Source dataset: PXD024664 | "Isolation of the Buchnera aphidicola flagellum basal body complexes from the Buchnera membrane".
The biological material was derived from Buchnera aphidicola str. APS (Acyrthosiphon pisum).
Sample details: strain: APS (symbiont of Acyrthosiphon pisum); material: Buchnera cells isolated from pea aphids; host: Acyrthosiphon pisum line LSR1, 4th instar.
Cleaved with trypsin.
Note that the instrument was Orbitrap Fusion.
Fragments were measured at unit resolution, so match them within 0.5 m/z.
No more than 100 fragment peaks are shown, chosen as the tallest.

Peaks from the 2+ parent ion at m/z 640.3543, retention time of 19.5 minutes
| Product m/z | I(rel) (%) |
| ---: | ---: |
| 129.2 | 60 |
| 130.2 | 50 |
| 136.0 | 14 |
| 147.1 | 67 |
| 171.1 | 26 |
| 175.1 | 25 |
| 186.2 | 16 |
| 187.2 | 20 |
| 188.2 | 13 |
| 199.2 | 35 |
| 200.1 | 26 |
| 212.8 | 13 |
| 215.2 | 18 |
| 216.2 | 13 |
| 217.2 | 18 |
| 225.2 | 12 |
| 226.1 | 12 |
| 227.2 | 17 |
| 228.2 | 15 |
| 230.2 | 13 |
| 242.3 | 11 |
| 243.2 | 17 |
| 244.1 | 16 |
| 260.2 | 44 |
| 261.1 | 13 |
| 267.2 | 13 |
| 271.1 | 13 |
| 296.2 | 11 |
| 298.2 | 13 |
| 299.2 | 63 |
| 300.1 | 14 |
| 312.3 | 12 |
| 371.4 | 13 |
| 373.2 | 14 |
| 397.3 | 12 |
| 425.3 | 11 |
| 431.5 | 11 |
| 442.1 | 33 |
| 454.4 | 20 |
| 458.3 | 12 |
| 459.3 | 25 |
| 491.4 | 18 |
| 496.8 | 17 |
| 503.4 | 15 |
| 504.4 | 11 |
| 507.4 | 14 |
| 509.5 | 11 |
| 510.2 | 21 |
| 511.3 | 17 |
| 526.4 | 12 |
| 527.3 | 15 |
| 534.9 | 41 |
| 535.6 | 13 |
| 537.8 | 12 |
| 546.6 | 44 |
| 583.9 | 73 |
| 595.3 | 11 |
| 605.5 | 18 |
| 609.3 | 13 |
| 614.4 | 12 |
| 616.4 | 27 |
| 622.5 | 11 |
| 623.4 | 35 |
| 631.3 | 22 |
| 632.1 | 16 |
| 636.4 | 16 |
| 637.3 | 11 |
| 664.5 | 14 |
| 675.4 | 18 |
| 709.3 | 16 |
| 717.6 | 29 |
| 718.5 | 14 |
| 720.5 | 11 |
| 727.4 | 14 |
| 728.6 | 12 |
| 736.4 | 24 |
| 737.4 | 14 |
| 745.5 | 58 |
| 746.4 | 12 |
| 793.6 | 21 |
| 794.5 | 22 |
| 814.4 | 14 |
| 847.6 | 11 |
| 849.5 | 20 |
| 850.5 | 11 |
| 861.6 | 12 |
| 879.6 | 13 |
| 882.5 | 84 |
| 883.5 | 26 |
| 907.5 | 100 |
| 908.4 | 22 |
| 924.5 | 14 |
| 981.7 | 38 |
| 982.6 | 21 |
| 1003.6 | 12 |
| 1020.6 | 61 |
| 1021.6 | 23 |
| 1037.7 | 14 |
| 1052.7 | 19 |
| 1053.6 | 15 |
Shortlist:
* IGQVHEENILK (99%)
Matched intensity: 42%
Cleavages seen: 9 of 10
Source protein: 6,7-dimethyl-8-ribityllumazine synthase (ribH, Q9ZNM0)
Protein positions: 41-51
Ion assignments:
- 907.5: b8
- 882.5: y7
- 583.9: y10++
- 147.1: y1
- 299.2: b3
- 1020.6: b9
- 129.2: y1-H2O
- 745.5: y6
- 260.2: y2
- 981.7: y8
- 442.1: y7++
- 616.4: y5
- 883.5: y7 isotope
- 171.1: b2
- 1021.6: b9 isotope
- 631.3: precursor-H2O++
- 908.4: b8 isotope
- 982.6: y8 isotope
- 491.4: y8++
- 243.2: y2-NH3
- 373.2: y3 or y6++
- 727.4: y6-H2O
- 271.1: a3
- 746.4: y6 isotope